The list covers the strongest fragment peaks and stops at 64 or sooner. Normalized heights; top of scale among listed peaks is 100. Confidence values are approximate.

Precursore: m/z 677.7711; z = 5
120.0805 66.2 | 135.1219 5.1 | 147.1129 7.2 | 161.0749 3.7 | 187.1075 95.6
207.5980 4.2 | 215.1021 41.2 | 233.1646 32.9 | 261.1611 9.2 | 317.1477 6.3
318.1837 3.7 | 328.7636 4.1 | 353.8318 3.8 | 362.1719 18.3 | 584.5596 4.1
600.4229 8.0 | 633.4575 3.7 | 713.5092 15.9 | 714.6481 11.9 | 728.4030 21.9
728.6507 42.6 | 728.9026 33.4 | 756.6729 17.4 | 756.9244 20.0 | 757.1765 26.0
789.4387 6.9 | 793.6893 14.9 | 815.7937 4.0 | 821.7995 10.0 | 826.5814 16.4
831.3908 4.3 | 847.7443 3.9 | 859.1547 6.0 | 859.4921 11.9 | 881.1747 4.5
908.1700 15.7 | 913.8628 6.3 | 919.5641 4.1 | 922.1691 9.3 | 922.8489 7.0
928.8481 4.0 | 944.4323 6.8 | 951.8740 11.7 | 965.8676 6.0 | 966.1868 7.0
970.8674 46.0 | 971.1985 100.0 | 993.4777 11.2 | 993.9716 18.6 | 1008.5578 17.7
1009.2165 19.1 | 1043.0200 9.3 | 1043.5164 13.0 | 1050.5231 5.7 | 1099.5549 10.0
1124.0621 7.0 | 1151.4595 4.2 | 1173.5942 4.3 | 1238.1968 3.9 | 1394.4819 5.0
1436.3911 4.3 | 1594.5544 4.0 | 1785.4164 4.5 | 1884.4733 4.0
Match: DVFLGMFLYEYARRHPDYSVVLLLRLAK - very likely
Mods: none | Mass error: -0.7 ppm | Intensity explained: 50% | Bond coverage: 10 of 27 | Protein: Albumin (ALB, P02768) | Measured neutral mass: 3383.819 Da | Order taken from the database: D1-V2, L8-V21, L24-A27
Fragment annotation: {"imm(F)": 120.0805, "y1": 147.1129, "a2": 187.1075, "b2": 215.1021, "int FLG": 318.1837, "b3": 362.1719, "y5": 600.4229, "y6": 713.5092, "y7": 826.5814, "y21+++": 859.1547, "y21+++ isotope": 859.4921, "y22+++": 908.1700, "y23+++": 951.8740, "y24+++": 970.8674, "y24+++ isotope": 971.1985, "y25+++": 1008.5578}

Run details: The sample material stems from Homo sapiens. Protein cleavage by trypsin. Peptides were fragmented with HCD.